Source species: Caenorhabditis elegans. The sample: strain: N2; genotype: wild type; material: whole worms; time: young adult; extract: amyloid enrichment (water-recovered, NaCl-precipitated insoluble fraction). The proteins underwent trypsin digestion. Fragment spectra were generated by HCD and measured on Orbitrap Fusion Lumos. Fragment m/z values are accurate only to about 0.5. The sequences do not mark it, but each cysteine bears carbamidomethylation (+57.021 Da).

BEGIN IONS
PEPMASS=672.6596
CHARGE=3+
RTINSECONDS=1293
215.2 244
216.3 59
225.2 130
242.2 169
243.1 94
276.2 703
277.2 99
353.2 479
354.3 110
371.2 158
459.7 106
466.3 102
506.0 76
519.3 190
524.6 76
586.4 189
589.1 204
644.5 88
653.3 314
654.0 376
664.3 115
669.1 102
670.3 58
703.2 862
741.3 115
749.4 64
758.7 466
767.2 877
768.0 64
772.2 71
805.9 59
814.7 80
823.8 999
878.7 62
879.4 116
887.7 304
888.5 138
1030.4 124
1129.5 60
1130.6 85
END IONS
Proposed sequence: ELQLQVEEEQRN[Deamidated]GADTR (good, 85%)
Chemical formula: C81H134N26O34 | Mass error: +0.7 ppm | Backbone bonds with an ion: 10 of 16 | Protein match: Myosin-4 (unc-54, P02566) | Protein's organism: Caenorhabditis elegans | Precursor neutral mass: 2014.957 Da
Peak assignments:
- y2 +TR, 276.2
- y5 +GAD, 519.3
- y8^2 +QRN[Deamidated], 459.7
- y9^2 +E, 524.6
- y10^2 +E, 589.1
- y11^2 +E, 653.3
- y12^2 +V, 703.2
- y13^2 +Q, 767.2
- y14^2 +L, 823.8
- y15^2 +Q, 887.7
- b3 +ELQ, 371.2
- b12^2, 749.4
- y7-18, 772.2
- y11-18^2, 644.5
- y14-18^2, 814.7
- y15-18^2, 878.7
- b2-18, 225.2
- b3-18, 353.2
- b4-18, 466.3
- a2, 215.2
- b3-18 13C, 354.3